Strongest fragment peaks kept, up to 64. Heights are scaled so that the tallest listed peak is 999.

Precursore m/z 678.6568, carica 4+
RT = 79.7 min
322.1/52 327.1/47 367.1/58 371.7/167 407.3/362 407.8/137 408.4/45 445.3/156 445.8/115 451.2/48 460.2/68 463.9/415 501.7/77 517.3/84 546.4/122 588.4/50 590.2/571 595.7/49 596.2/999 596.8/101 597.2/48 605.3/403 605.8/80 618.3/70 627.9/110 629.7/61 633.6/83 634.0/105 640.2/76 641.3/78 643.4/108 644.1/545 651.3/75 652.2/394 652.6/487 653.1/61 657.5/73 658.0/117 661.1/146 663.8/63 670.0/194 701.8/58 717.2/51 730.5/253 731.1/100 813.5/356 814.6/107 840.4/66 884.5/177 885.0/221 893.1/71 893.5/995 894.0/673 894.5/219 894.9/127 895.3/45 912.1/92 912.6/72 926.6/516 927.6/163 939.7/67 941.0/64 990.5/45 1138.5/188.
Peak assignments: 445.3 [y5^2] | 451.2 [y1] | 463.9 [b7^2] | 546.4 [b3] | 596.2 [y14^3] | 634.0 [y15^3] | 643.4 [b4] | 701.8 [y10^2] | 730.5 [y11^2] | 813.5 [b6] | 814.6 [b6 iso1] | 884.5 [y14-18^2] | 893.5 [y14^2] | 912.1 [b16^2] | 926.6 [b7] | 927.6 [b7 iso1]
Candidates, best first: {"[TMTpro]-GIAPVALPTQGTDALIRPGQK[TMTpro]": 0.99}
Modifications: a TMTpro tag on the N-terminus and a TMTpro tag on K21 | Monoisotopic mass: 2710.5991 Da | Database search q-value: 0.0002 | Source protein: Secreted trypsin-like serine protease (KY5_4673c, A0A291QDB6) | Residues: 150-170 | Organism: Streptomyces formicae | Neutral mass: 2710.598 Da

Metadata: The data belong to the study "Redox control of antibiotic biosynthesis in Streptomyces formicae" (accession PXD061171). The origin of the sample is Streptomyces formicae. Conditions of this sample: material: whole-cell biomass; medium: SFM agar; time: 5 days growth. Cleaved with trypsin. Mass spectrometer Orbitrap Eclipse, fragmentation CID. MS2 resolution: low (0.5 m/z tolerance).